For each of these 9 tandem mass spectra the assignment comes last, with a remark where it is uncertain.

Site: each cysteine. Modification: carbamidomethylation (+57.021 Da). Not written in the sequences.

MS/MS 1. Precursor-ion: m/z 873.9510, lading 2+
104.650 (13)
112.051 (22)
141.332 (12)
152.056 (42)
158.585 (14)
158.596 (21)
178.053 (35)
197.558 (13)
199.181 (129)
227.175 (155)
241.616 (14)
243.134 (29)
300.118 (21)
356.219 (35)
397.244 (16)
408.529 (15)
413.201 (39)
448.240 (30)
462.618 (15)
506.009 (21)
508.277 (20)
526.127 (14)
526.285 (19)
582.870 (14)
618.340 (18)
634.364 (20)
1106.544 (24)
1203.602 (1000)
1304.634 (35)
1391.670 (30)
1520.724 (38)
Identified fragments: y4 = 448.240, y6 +AV = 618.340, y11 = 1106.544, y12 +P = 1203.602, y13 +T = 1304.634, y14 +S = 1391.670, y15 +E = 1520.724, b2 +IL = 227.175, b3 +E = 356.219, b5-H2O = 526.285, a2 = 199.181, LE internal = 243.134
ID: ILESTPGQMTAAVDVSK (0.90)
Intensity explained: 80%; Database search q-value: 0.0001

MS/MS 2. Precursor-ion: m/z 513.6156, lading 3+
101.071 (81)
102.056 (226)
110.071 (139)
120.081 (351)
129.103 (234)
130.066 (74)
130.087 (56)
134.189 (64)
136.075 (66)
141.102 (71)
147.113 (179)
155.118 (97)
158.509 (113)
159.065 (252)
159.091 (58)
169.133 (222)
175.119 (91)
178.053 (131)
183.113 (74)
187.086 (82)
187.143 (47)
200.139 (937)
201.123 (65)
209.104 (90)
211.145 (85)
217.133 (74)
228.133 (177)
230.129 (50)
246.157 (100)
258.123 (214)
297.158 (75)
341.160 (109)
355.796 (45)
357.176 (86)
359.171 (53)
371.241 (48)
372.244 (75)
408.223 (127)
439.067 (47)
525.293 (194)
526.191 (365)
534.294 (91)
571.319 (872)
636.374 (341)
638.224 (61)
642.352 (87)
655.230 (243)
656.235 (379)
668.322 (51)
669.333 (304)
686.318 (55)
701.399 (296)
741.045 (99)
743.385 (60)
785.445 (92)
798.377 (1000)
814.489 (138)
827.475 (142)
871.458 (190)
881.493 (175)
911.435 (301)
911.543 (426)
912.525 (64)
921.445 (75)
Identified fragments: y1 +K = 147.113, y6 = 571.319, y7 +A = 642.352, y10 +GAT = 871.458, y12^2 +PV = 534.294, b2 +AW = 258.123, b3 +T = 359.171, y1-H2O = 129.103, y1-NH3 = 130.087, y12-H2O^2 = 525.293, b3-H2O = 341.160, a2 = 230.129, immonium Q = 101.071, immonium W = 159.091
ID: AWTIPVGATAPQAAGK (0.90)
Intensity explained: 22%; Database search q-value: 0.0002

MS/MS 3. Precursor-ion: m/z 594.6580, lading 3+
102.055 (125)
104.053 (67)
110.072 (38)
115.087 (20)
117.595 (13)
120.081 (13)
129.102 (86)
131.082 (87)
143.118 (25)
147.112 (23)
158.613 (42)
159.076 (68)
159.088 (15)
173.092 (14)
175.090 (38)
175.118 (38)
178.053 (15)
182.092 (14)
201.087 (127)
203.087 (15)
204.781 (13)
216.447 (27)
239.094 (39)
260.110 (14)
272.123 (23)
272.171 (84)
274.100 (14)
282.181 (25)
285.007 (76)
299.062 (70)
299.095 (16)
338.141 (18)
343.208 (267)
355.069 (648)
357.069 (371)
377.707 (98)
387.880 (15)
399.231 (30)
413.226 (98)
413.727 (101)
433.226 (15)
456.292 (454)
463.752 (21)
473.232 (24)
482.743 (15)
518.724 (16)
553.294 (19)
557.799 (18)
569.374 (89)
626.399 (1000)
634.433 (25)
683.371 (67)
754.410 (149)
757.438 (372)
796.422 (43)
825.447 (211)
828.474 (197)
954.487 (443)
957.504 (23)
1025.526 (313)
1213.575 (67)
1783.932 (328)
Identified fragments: y1 +R = 175.118, y2 +P = 272.171, y3 +A = 343.208, y4 +I = 456.292, y5 +I = 569.374, y6 +G = 626.399, y7 +M = 757.438, y8 +A = 828.474, y9 +E = 957.504, b2 +SA = 159.076, b3 +D = 274.100, b5 +KA = 473.232, b7 +PL = 683.371, b8 +A = 754.410, b8^2 = 377.707, b9 +A = 825.447, b9^2 = 413.226, b10 +E = 954.487, b11 +A = 1025.526, b13 +MG = 1213.575, a2 = 131.082, AE-CO internal = 173.092, AM-CO internal = 175.090, AE internal = 201.087, AM internal = 203.087, AAE internal = 272.123, APL internal = 282.181, PLAAEA internal = 553.294, immonium E = 102.055, immonium M = 104.053, b9^2+i = 413.727
ID: SADKAPLAAEAMGIIAPR (0.99)
Intensity explained: 69%; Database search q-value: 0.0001

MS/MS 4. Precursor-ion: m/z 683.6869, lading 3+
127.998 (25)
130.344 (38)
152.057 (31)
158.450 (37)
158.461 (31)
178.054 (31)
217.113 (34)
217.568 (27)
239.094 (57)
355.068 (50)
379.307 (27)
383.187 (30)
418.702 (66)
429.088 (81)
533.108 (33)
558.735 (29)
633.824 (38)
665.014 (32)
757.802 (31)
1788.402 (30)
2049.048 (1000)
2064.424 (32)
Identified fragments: b6^2 = 383.187, b7^2 +A = 418.702, prec = 2049.048
ID: DRHVEQALNETPEKLNR (0.60)

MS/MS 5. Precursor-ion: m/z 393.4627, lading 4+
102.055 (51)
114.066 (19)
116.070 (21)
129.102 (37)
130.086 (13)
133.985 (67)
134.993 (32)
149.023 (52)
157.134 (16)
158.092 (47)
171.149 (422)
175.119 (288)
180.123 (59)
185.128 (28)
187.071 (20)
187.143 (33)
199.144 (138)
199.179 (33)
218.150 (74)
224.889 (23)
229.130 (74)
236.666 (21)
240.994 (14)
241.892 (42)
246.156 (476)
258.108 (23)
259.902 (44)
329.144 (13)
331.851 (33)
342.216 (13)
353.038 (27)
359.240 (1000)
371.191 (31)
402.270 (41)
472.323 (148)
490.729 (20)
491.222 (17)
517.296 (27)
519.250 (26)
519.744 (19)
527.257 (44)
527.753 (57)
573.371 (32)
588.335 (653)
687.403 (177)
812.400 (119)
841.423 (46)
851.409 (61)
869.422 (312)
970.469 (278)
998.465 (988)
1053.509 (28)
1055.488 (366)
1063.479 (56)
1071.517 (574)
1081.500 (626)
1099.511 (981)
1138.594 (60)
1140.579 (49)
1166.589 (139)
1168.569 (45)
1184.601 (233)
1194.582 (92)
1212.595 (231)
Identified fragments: y1 +R = 175.119, y2 +A = 246.156, y3 +I = 359.240, y3^2 = 180.123, y4 +L = 472.323, y4^2 = 236.666, y5 +T = 573.371, b7 = 812.400, b8 +G = 869.422, b9 +E = 998.465, b10 +T = 1099.511, b11 +L = 1212.595, y1-NH3 = 158.092, y2-NH3 = 229.130, y3-NH3 = 342.216, b8-H2O = 851.409, b9-H2O^2 = 490.729, b9-NH3^2 = 491.222, b10-H2O = 1081.500, b11-H2O = 1194.582, a8 = 841.423, a9 = 970.469, a10 = 1071.517, a11 = 1184.601, IA-CO internal = 157.134, IA internal = 185.128, EG internal = 187.071, immonium E = 102.055
ID: REGRPSEGETLIAR (0.99)
Intensity explained: 70%; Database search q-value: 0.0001

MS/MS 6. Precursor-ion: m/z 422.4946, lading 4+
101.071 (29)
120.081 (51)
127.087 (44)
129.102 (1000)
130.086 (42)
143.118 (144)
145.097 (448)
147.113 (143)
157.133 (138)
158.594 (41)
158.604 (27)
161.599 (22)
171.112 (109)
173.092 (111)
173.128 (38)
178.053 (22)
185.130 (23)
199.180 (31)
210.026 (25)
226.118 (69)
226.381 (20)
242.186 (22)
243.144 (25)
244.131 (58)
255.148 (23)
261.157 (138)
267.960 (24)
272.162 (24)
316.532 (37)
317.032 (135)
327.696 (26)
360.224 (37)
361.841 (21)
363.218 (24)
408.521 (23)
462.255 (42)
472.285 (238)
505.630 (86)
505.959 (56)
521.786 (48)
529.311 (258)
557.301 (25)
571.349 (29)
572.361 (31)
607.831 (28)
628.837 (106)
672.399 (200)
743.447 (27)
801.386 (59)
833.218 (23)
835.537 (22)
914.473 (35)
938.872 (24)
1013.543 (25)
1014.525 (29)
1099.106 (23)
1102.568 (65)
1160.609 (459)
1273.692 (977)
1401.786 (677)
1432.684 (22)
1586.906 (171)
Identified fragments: y1 +K = 147.113, y2 +N = 261.157, y3 +V = 360.224, y10 = 1160.609, y11 +L = 1273.692, y12 +K = 1401.786, y13^3 +L = 505.630, y14^3 +A = 529.311, b2 +TA = 173.092, b11^2 = 607.831, y1-H2O = 129.102, y1-NH3 = 130.086, y2-H2O = 243.144, y2-NH3 = 244.131, y11-NH3^2 = 628.837, a2 = 145.097, LG-CO internal = 143.118, AL-CO internal = 157.133, LG internal = 171.112, AL internal = 185.130, LK internal = 242.186
ID: TALKLGMDRDIIVNK (0.99)
Intensity explained: 72%; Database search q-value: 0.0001

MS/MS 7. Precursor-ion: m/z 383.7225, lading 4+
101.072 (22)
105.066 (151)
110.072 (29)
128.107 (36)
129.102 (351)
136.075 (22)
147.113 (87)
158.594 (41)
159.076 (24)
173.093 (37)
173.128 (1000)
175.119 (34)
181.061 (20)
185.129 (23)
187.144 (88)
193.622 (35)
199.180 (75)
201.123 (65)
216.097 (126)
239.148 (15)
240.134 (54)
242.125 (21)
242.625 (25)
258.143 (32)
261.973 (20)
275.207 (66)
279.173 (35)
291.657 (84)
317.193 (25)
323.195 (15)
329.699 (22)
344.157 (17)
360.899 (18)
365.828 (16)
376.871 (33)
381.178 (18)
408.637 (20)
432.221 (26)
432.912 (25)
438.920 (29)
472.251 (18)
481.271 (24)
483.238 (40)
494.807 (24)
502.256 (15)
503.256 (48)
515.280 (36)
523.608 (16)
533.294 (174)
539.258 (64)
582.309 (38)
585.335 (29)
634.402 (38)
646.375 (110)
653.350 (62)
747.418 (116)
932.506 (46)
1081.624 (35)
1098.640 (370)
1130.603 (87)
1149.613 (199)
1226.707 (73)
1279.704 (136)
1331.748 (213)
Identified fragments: y1 +K = 147.113, y2 +K = 275.207, y4 +EE = 533.294, y5 +L = 646.375, y6 +T = 747.418, y8^2 +KI = 494.807, y11 +SQQ = 1331.748, b2 +SI = 201.123, y1-H2O = 129.102, y3-H2O^2 = 193.622, y4-H2O = 515.280, y4-H2O^2 = 258.143, y9-H2O = 1098.640, y10-H2O = 1226.707, a2 = 173.128, SQ internal = 216.097, SQQ internal = 344.157, SQQK internal = 472.251, immonium Q = 101.072
ID: SISQQKITLEEKK (0.99)
Intensity explained: 60%; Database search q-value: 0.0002

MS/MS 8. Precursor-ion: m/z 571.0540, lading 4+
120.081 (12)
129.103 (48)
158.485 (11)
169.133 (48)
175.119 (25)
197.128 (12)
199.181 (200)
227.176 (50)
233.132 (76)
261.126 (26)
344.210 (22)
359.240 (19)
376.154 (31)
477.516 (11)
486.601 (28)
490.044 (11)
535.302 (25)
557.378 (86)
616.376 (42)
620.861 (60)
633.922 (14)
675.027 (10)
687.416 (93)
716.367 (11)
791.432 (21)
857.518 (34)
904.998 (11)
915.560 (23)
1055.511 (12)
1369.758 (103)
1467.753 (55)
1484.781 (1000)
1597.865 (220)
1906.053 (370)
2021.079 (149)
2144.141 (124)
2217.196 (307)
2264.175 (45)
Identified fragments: y1 +R = 175.119, y3 +LA = 359.240, y5 +EK = 616.376, y6 +A = 687.416, y6^2 = 344.210, y8 +AV = 857.518, y10^2 +PD = 535.302, y14^2 = 791.432, y16^2 +NL = 904.998, y17 +P = 1906.053, y18 +D = 2021.079, b2 +M(+15.99)L = 261.126, b3 +D = 376.154, b2-CH4SO = 197.128, a2 = 233.132
ID: M(+15.99)LDPNLLRNEPDAVAEKLAR (0.99)
Intensity explained: 28%; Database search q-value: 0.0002

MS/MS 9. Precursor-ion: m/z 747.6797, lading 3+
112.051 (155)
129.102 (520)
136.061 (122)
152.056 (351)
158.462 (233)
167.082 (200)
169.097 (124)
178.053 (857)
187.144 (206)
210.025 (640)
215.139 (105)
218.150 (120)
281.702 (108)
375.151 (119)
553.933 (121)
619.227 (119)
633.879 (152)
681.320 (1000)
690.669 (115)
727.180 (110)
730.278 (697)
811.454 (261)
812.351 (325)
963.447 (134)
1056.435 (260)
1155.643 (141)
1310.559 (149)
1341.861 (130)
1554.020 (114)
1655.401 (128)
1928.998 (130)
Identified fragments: y2 +AK = 218.150, y6 = 681.320, y7 +M = 812.351, y9 +DE = 1056.435, b2 +LT = 215.139, b8 = 811.454, y1-H2O = 129.102, a2 = 187.144, STDA internal = 375.151
ID: LTDTPAIVSTDADEMSTQM(+15.99)AK (0.90)
Intensity explained: 37%; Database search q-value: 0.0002

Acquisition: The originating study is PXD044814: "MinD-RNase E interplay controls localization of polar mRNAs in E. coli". Species: Escherichia coli. For digestion, trypsin was used. Spectra were acquired on Q Exactive Plus. Fragment m/z values are singly charged equivalents where a charge could be assigned, and as recorded otherwise.